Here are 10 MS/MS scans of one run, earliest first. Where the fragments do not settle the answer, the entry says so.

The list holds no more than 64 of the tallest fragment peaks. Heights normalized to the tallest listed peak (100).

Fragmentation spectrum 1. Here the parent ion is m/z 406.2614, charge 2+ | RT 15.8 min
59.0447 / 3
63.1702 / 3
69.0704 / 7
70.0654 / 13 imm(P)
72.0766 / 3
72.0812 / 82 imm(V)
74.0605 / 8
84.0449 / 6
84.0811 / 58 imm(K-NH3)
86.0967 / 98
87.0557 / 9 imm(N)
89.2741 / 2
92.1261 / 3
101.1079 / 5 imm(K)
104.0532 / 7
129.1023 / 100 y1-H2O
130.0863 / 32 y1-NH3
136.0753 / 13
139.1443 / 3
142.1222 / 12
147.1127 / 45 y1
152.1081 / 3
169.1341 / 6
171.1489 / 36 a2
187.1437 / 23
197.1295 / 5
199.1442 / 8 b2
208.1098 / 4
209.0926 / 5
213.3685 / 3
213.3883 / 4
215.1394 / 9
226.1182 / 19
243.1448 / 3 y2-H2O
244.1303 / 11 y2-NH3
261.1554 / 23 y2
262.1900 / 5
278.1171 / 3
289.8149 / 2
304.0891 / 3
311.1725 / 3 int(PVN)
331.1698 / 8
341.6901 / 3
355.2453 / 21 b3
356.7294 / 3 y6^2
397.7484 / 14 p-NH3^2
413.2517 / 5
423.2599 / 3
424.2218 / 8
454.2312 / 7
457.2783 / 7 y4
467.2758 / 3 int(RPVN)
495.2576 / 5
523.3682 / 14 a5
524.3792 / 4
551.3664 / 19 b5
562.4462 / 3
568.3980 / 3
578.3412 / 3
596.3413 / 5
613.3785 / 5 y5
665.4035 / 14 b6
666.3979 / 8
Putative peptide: VVRPVNK
Assignment confidence: 0.95
Also possible: none close
Monoisotopic mass: 810.5076 Da; Mass error: +0.8 ppm; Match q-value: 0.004; Cleavage: one end was not made by the enzyme; Order not shown by the fragments: P4-V5

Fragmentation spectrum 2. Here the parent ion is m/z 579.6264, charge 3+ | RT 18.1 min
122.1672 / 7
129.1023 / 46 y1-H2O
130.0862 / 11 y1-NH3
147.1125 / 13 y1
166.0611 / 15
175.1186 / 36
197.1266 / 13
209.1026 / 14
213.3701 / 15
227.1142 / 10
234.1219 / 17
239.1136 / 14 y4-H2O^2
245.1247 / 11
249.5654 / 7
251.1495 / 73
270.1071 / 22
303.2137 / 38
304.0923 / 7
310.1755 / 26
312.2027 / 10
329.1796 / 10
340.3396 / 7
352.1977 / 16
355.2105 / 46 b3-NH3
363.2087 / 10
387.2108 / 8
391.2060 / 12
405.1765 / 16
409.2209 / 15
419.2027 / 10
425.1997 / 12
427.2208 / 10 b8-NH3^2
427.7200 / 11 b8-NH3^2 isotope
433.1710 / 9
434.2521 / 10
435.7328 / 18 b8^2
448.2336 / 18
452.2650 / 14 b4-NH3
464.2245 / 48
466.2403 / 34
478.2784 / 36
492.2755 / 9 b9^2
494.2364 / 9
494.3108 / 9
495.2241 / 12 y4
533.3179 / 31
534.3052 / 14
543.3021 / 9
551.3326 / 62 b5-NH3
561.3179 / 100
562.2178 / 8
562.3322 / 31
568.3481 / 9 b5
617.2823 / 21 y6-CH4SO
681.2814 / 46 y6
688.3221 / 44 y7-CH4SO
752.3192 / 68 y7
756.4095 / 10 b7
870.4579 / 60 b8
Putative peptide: SKRPVMGNIAADM[Oxidation]SNK via the M+2 peak
Assignment confidence: 0.90
Also possible: none close
Monoisotopic mass: 1733.8553 Da; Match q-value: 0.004; Order not shown by the fragments: S1-V5, M6-G7, A11-D12, M13-N15

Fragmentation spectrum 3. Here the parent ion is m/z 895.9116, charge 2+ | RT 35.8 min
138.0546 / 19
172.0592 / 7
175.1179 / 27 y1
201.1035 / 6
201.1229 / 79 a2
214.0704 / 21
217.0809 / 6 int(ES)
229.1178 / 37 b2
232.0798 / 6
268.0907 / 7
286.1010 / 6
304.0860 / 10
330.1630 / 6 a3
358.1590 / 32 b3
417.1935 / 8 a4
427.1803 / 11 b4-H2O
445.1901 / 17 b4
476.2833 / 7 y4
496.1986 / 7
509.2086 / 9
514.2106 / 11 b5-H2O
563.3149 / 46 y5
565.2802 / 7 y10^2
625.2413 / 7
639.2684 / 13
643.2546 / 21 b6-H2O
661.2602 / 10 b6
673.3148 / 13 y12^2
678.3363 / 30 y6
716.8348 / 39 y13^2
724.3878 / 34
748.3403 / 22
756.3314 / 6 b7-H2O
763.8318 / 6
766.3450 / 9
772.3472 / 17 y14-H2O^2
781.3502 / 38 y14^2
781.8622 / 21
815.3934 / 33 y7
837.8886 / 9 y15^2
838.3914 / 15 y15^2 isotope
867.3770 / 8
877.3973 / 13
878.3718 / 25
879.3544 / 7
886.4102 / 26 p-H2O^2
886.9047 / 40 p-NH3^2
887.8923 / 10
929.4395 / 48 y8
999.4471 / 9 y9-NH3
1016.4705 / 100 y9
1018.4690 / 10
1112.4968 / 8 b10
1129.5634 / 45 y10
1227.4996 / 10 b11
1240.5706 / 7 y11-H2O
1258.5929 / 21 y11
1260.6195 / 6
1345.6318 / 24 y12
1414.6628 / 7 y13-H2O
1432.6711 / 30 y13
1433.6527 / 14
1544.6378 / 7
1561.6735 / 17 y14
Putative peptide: DIESSELSNHDSSTLR via the M+1 peak
Assignment confidence: 0.99
Also possible: none close
Monoisotopic mass: 1788.8126 Da; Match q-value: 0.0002; Order not shown by the fragments: S13-L15

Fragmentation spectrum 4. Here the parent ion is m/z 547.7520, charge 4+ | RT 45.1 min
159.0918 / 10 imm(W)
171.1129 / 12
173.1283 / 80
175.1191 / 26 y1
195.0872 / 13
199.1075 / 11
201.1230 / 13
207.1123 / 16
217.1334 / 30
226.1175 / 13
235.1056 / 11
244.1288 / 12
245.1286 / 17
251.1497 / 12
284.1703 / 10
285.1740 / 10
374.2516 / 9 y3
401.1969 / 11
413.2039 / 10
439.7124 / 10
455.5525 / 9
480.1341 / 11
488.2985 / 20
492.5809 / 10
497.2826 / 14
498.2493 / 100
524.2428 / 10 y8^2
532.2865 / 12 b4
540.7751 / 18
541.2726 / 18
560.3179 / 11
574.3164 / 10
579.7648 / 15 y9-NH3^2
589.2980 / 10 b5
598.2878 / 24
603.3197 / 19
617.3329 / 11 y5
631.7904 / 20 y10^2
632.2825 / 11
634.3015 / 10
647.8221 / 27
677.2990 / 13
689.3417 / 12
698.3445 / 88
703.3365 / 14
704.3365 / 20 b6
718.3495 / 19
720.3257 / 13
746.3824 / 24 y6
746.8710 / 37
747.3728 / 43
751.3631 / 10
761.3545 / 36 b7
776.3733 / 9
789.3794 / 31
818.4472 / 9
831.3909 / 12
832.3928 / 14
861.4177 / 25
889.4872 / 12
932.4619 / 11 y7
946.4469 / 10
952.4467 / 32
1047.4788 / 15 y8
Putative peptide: IRFDGDGYSQDWENEAKR via the M+2 peak
Assignment confidence: 0.85
Also possible: IRFDGDGYSQ[Deamidated]DWENEAKR via the M+1 peak (0.10)
Deamidation and a 13C precursor both add about 1 Da.
Monoisotopic mass: 2184.9825 Da; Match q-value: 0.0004; Order not shown by the fragments: I1-D4, S9-Q10, N14-E15, A16-K17

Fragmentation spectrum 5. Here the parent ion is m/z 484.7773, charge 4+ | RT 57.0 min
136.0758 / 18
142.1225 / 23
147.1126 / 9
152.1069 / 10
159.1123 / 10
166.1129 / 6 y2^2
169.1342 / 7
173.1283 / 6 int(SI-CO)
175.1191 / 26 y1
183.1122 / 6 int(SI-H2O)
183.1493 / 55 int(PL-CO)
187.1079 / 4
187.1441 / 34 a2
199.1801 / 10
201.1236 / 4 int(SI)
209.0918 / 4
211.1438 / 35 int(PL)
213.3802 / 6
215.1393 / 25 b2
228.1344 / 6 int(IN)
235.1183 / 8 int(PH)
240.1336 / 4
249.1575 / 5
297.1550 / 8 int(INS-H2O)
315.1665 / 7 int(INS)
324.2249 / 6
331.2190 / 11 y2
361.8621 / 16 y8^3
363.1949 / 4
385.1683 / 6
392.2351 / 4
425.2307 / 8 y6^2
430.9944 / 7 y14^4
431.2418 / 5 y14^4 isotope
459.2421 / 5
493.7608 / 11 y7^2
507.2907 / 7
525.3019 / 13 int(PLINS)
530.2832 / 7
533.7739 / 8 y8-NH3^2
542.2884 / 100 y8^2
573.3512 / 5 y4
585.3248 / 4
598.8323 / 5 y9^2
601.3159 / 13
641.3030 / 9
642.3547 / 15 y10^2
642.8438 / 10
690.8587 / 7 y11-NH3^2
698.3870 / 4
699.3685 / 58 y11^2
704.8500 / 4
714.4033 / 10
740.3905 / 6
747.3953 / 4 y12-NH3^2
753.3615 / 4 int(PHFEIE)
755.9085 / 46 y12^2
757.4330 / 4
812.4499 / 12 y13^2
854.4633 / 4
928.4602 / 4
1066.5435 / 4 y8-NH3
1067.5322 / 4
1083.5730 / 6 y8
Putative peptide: LTPLINSIPHFEIERR via the M+1 peak
Assignment confidence: 0.99
Also possible: none close
Monoisotopic mass: 1934.0738 Da; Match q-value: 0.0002; Order not shown by the fragments: L1-T2, F11-E12, I13-E14

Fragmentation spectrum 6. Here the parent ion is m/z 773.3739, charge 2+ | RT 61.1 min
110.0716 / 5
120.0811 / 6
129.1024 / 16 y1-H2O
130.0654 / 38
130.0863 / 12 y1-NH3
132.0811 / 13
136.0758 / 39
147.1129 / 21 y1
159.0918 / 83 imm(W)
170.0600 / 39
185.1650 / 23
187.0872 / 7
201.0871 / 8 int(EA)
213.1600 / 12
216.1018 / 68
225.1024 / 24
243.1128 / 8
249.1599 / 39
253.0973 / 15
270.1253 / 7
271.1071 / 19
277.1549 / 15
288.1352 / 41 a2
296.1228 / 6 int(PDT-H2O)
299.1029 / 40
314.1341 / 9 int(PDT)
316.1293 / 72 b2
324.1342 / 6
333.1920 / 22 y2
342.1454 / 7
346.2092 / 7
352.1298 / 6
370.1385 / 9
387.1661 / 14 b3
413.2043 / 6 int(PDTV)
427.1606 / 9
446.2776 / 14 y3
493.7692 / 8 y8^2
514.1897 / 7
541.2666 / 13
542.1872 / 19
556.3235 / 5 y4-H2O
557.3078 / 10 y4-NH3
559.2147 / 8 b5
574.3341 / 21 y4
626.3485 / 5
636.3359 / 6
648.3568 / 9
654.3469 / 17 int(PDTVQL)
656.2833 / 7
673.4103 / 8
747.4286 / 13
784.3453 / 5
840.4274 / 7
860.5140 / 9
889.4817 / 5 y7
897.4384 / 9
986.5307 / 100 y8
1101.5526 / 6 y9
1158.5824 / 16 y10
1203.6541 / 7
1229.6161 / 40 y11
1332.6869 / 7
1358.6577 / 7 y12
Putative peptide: WEAGDPDTVQLWK via the M+1 peak
Assignment confidence: 0.99
Also possible: none close
Monoisotopic mass: 1543.7307 Da; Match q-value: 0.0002; Order not shown by the fragments: D7-V9

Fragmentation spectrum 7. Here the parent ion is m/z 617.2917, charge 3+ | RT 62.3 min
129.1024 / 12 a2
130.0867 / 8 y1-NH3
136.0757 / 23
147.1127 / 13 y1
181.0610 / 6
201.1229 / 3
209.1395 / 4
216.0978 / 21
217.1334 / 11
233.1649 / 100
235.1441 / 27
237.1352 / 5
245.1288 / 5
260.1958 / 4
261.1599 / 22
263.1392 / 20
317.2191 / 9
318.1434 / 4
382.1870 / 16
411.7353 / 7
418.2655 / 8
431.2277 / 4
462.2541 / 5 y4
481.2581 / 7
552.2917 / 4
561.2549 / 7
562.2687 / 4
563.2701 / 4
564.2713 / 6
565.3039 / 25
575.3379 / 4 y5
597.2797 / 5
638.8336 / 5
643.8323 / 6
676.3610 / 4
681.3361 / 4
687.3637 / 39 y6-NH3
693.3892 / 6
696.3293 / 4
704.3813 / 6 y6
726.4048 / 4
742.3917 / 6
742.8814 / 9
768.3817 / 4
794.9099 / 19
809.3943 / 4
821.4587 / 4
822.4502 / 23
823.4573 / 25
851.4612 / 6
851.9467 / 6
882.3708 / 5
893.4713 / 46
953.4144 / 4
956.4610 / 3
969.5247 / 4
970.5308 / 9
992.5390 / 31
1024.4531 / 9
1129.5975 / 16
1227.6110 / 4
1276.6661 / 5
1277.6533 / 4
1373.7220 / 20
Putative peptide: GVLGNMDDDDIEISVEK via the M+1 peak
Assignment confidence: 0.90
Also possible: none close
Monoisotopic mass: 1847.8459 Da; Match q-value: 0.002; Order not shown by the fragments: G1-I11, S14-E16

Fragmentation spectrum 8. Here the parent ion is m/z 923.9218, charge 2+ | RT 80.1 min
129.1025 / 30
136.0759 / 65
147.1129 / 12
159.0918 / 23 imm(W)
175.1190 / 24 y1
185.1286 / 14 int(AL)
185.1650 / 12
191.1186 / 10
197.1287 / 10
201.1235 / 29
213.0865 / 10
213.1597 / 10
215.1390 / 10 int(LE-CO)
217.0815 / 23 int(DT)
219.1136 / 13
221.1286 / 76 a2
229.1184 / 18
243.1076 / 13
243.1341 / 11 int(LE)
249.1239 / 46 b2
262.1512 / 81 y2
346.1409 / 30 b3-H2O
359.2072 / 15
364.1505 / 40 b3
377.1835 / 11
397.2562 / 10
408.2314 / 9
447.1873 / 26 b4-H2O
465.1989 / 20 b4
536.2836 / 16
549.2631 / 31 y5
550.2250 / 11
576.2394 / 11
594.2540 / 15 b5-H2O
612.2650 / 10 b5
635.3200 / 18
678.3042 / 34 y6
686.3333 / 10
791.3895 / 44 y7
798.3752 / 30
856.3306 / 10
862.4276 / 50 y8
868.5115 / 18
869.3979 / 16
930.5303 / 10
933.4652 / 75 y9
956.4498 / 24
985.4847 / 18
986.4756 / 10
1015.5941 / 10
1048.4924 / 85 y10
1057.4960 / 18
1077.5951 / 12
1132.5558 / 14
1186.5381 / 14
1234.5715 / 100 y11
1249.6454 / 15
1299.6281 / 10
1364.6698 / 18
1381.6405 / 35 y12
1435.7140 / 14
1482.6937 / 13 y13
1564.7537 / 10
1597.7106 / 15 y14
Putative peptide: TFDTFWDAALETADSR via the M+1 peak
Assignment confidence: 0.99
Also possible: none close
Monoisotopic mass: 1844.8217 Da; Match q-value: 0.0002; Order not shown by the fragments: T1-F2, T12-D14

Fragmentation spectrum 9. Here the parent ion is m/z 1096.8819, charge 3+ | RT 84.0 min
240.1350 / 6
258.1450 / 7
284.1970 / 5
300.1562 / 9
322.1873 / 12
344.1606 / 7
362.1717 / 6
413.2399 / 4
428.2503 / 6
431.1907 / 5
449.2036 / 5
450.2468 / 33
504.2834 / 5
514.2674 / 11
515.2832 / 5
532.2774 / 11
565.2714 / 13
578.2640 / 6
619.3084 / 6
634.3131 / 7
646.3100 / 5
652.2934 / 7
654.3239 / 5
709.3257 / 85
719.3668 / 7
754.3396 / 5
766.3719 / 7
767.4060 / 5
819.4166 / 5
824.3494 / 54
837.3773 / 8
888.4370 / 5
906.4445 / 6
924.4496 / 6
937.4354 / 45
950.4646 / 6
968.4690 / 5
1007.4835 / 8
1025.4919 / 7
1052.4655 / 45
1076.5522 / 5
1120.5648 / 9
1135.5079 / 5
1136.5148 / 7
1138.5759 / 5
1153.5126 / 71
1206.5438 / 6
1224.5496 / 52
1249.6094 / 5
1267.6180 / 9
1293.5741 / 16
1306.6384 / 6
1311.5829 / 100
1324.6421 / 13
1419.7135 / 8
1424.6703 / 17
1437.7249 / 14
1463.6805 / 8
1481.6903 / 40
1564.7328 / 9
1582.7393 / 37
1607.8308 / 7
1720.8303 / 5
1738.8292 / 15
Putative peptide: unknown

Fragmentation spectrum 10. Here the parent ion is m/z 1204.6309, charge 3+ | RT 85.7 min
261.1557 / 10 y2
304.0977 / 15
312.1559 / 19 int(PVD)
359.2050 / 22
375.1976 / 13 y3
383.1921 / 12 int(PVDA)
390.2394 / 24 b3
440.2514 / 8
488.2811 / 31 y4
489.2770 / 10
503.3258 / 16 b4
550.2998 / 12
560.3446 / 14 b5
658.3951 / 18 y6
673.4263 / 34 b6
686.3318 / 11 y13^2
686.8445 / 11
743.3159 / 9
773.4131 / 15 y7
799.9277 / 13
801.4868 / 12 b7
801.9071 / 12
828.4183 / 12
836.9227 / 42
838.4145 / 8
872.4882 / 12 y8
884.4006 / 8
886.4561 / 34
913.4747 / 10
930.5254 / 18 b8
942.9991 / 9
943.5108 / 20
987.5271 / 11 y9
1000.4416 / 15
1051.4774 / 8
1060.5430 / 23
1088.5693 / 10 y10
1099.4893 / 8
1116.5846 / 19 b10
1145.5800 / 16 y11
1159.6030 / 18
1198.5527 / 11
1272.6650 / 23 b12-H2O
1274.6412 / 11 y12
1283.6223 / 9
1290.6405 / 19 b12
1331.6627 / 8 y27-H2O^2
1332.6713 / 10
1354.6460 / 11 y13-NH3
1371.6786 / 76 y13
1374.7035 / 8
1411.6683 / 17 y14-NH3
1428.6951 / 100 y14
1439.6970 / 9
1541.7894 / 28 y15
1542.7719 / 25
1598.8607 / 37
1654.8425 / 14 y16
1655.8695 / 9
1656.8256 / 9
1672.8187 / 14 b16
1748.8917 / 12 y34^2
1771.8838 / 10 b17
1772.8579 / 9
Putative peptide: LLYIGIQEGESSPVDAVLAIIGPEGTDVDAVLNNK via the M+2 peak
Assignment confidence: 0.99
Also possible: none close
Monoisotopic mass: 3608.8825 Da; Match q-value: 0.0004; Order not shown by the fragments: L2-Y3, G9-E10, P13-A16, L18-A19, A30-V31, N34-K35

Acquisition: The sample analysed here came from Maribacter sp. MAR_2009_72. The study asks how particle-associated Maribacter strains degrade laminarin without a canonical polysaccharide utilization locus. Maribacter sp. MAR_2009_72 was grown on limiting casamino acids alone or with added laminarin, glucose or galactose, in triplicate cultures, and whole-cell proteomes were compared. Cells pelleted, bead-beating lysis, short SDS-PAGE run, in-gel trypsin digestion, C18 desalting; EASY-nLC 1200 with self-packed C18 column, 85 min gradient, Q Exactive HF data-dependent top 15 acquisition, label-free quantification. Recorded for this sample: strain: MAR_2009_72 (DSM 29384); material: cells; medium: HaHa_100V with 0.3 g/L casamino acids; treatment: galactose; dose: 2 g/L; time: harvest at OD600 0.25. Digestion enzyme: trypsin. Fragment spectra were generated by HCD and measured on Q Exactive HF.